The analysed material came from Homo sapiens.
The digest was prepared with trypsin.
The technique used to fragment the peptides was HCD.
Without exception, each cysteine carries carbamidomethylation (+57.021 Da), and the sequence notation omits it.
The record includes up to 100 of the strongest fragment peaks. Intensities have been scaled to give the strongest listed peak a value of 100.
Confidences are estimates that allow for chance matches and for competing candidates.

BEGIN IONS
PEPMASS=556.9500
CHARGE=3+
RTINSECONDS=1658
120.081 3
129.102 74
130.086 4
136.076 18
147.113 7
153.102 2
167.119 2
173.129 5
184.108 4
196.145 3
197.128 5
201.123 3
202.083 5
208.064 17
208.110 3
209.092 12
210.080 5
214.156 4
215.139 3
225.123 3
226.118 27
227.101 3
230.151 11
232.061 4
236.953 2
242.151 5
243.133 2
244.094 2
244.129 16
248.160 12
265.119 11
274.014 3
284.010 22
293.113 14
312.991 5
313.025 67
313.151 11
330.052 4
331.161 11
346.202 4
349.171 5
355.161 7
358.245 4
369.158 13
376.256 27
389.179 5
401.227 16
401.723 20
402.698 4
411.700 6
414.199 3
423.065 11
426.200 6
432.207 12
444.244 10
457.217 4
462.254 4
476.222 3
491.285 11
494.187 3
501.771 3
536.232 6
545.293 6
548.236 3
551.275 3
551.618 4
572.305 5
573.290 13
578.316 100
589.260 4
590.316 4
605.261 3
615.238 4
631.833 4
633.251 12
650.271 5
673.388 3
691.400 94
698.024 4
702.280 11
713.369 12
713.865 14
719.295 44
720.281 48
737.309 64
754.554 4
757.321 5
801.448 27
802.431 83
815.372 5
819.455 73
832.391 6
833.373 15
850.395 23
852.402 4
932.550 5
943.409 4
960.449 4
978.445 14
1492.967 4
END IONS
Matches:
  DKYENSIQISDKTK: probable, 90%
Mods: none
Theoretical neutral mass: 1667.8366 Da
Precursor mass error: -5.1 ppm
Backbone bonds with an ion: 12 of 13
Source protein: Protein Wnt-16 (WNT16, Q9UBV4)
Species: Homo sapiens
Precursor neutral mass: 1667.828 Da
Residues whose order the peaks leave open: D1-K2
Fragment matches: y_5 = 578.32 | y_6 = 691.40 | y_7-NH3 = 802.43 | y_1-H2O = 129.10 | y_7 = 819.46 | b_6 = 737.31 | b_6-NH3 = 720.28 | b_6-H2O = 719.30 | y_7-H2O = 801.45 | b_2-H2O = 226.12 | y_3 = 376.26 | b_7 = 850.40 | y_7-NH3++ = 401.72 | imm Y = 136.08 | y_7-H2O++ = 401.23 | b_2 = 244.13 | b_7-NH3 = 833.37 | y_12++ M+1 = 713.87 | b_8 = 978.45 | YE internal = 293.11 | b_6++ = 369.16 | y_12++ = 713.37 | y_2 = 248.16 | b_5-NH3 = 633.25 | SDKT internal = 432.21 | SDK internal = 331.16 | YE-CO internal = 265.12 | SDK-H2O internal = 313.15 | y_4 = 491.29 | y_2-H2O = 230.15 | ISDK internal = 444.24 | y_1 = 147.11 | b_7-H2O = 832.39 | b_4 = 536.23 | NS internal = 202.08 | b_3-H2O = 389.18 | SI-CO internal = 173.13 | y_8 = 932.55 | IQ internal = 242.15 | b_5 = 650.27 | IQ-CO internal = 214.16 | y_3-H2O = 358.25 | y_11++ = 631.83 | b_8-H2O = 960.45 | y_6++ = 346.20 | y_1-NH3 = 130.09 | YENS internal = 494.19 | precursor-NH3+++ = 551.28 | y_6-H2O = 673.39 | y_9-NH3++ = 501.77 | SI internal = 201.12 | b_2-NH3 = 227.10 | EN internal = 244.09